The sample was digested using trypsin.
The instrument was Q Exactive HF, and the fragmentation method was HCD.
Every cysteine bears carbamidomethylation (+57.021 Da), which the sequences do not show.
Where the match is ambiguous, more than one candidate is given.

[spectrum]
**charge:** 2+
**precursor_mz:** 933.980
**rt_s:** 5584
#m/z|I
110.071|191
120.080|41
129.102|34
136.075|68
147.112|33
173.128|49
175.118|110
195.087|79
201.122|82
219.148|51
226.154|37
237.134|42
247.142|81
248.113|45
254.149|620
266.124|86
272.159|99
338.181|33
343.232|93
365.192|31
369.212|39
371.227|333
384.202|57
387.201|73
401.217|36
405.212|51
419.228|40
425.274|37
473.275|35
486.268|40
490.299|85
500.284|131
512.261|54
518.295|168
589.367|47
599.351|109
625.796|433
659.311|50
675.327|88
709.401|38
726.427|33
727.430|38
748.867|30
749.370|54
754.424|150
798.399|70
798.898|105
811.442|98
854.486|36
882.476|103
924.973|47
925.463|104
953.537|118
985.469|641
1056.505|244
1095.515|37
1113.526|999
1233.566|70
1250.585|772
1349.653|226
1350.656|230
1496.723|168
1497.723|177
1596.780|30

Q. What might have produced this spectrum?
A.
1. GTIVFVHGAPTQSFSYR (99%)

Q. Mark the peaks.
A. 110.071: imm(H), 120.080: imm(F), 136.075: imm(Y), 175.118: y1, 195.087: HG internal, 219.148: VF-CO internal, 237.134: VH internal, 247.142: VF internal, 254.149: b3-H2O, 266.124: HGA internal, 272.159: b3, 338.181: y2, 343.232: a4, 365.192: VHGA internal, 371.227: b4, 384.202: FVH internal, 490.299: a5, 500.284: b5-H2O, 518.295: b5, 599.351: b6-H2O, 625.796: y11 2+, 659.311: y5, 675.327: y12 2+, 726.427: a7, 748.867: y13 2+, 754.424: b7, 798.399: y14 2+, 798.898: y14 2+ 13C, 811.442: b8, 854.486: a9, 882.476: b9, 924.973: prec-H2O 2+, 925.463: prec-NH3 2+, 985.469: y8, 1056.505: y9, 1095.515: y10-H2O, 1113.526: y10, 1233.566: y11-NH3, 1250.585: y11, 1349.653: y12, 1350.656: y12 13C, 1496.723: y13, 1497.723: y13 13C

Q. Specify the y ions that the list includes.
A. y1, y2, y5, y8, y9, y10, y11, y12, y13 and y14.

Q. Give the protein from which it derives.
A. (thale cress) hypothetical protein (At1g52510, A0A178W824, Arabidopsis thaliana), residues 126 to 142; number of other genes with the same peptide: 2.

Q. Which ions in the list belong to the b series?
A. b3, b4, b5, b7, b8 and b9.